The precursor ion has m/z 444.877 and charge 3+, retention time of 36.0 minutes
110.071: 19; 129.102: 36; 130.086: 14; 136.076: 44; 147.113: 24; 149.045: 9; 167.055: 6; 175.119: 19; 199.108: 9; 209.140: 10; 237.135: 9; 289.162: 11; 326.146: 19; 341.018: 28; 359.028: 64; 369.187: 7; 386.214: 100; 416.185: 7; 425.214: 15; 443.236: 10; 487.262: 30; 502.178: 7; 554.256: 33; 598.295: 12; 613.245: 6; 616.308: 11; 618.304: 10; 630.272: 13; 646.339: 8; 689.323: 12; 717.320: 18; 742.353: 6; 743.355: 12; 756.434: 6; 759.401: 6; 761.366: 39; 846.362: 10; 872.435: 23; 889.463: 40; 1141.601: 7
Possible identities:
1) TSHVEYETPNR (99%)
Mods: none; Elemental formula: C56H85N17O21; Neutral mass: 1331.609 Da; Peptide ends: one end was not made by the enzyme; Order not shown by the fragments: T1-H3
Fragment matches: {"imm H": 110.071, "imm Y": 136.076, "y1": 175.119, "int. TP": 199.108, "int. HV-CO": 209.140, "int. HV": 237.135, "y2": 289.162, "b3": 326.146, "y3-NH3": 369.187, "y3": 386.214, "b4": 425.214, "y4": 487.262, "b5": 554.256, "y5-H2O": 598.295, "y5": 616.308, "a6": 689.323, "b6": 717.320, "b7": 846.362}

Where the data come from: The peptides result from digestion with trypsin. What were the spectra measured on? Orbitrap Exploris 480.